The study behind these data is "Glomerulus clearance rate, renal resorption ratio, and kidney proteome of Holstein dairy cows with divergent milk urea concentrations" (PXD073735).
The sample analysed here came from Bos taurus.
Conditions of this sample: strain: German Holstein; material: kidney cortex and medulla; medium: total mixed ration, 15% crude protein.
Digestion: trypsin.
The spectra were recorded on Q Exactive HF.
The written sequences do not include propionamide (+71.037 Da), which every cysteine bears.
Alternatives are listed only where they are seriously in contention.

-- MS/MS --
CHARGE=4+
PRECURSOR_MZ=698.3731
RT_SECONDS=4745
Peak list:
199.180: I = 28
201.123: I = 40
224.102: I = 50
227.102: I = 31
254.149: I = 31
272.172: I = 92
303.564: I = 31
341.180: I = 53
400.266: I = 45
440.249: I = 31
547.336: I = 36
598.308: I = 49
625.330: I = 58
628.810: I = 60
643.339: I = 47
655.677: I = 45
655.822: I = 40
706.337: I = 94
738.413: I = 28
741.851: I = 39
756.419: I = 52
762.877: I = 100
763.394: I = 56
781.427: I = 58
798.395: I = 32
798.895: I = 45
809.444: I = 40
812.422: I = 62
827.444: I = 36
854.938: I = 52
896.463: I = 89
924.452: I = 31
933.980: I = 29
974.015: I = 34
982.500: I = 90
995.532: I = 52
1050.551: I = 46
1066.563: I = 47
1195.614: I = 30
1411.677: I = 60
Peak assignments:
m/z 272.17: y2
m/z 400.27: y3
m/z 547.34: y4
m/z 781.43: y6
m/z 896.46: y7
m/z 995.53: y8
m/z 1066.56: y9
m/z 1195.61: y10
m/z 598.31: y10++
m/z 655.82: y11++
m/z 1411.68: y12
m/z 706.34: y12++
m/z 762.88: y13++
m/z 812.42: y14++
m/z 933.98: y17++
m/z 982.50: y18++
m/z 643.34: b8
m/z 756.42: b9
m/z 254.15: b3-H2O
m/z 341.18: b4-H2O
m/z 625.33: b8-H2O
m/z 738.41: b9-H2O
m/z 809.44: b10-H2O
m/z 1050.55: b13-H2O
m/z 440.25: int(PGSVV)
Possible sequences:
  IGTSGGIGIAPGSVVITDEAVDSFFKPR (prob. 99%)
Mods: none
Calculated monoisotopic mass: 2789.4600 Da
Intensity explained: 69%
Bonds covered: 16 of 27
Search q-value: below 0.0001
Protein match: Uridine phosphorylase (UPP2, A0AAF6DLQ4)
Protein positions: 185-212
Taxon: Bos taurus